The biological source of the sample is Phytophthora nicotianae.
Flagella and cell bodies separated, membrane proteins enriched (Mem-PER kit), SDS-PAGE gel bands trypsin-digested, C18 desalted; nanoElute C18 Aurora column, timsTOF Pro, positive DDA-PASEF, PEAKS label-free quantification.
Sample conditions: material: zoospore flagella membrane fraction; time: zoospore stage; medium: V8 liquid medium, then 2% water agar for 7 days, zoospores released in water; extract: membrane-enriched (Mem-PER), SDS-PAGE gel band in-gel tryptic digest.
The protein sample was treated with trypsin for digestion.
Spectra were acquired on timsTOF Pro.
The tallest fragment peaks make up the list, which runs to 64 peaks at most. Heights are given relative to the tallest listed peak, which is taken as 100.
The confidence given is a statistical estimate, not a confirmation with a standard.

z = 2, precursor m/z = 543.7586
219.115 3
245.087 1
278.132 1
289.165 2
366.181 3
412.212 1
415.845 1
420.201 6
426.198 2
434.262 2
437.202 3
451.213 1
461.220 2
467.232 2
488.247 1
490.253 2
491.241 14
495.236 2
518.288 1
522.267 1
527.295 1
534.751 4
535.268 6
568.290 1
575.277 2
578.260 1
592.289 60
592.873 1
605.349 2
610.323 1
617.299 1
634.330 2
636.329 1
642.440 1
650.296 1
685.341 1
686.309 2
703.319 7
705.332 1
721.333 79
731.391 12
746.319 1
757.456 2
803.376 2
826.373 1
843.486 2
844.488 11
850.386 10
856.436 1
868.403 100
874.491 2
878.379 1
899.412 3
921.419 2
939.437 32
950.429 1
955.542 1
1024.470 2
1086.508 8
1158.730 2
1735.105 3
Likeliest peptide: FAFETAMNR
Conf.: 99%
Mods: none | Calculated monoisotopic mass: 1085.4964 Da | Mass error: +5.7 ppm | Explained intensity: 78% | Bond coverage: 7 of 8 | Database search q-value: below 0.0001 | Protein match: 3-isopropylmalate dehydrogenase (AM587_10004838, W2HG16) | Residues: 175-183 | Order taken from the database: N8-R9
Assignments:
219.115 3 b2
245.087 1 unknown
278.132 1 unknown
289.165 2 y2
366.181 3 b3
412.212 1 unknown
415.845 1 unknown
420.201 6 y3
426.198 2 unknown
434.262 2 unknown
437.202 3 unknown
451.213 1 unknown
461.220 2 y8-18^2+
467.232 2 unknown
488.247 1 unknown
490.253 2 unknown
491.241 14 y4
495.236 2 unknown
518.288 1 unknown
522.267 1 unknown
527.295 1 unknown
534.751 4 precursor-18^2+
535.268 6 unknown
568.290 1 unknown
575.277 2 unknown
578.260 1 b5-18
592.289 60 y5
592.873 1 unknown
605.349 2 unknown
610.323 1 unknown
617.299 1 unknown
634.330 2 unknown
636.329 1 unknown
642.440 1 unknown
650.296 1 unknown
685.341 1 unknown
686.309 2 unknown
703.319 7 y6-18
705.332 1 unknown
721.333 79 y6
731.391 12 unknown
746.319 1 unknown
757.456 2 unknown
803.376 2 unknown
826.373 1 unknown
843.486 2 unknown
844.488 11 unknown
850.386 10 y7-18
856.436 1 unknown
868.403 100 y7
874.491 2 unknown
878.379 1 unknown
899.412 3 unknown
921.419 2 y8-18
939.437 32 y8
950.429 1 unknown
955.542 1 unknown
1024.470 2 unknown
1086.508 8 precursor
1158.730 2 unknown
1735.105 3 unknown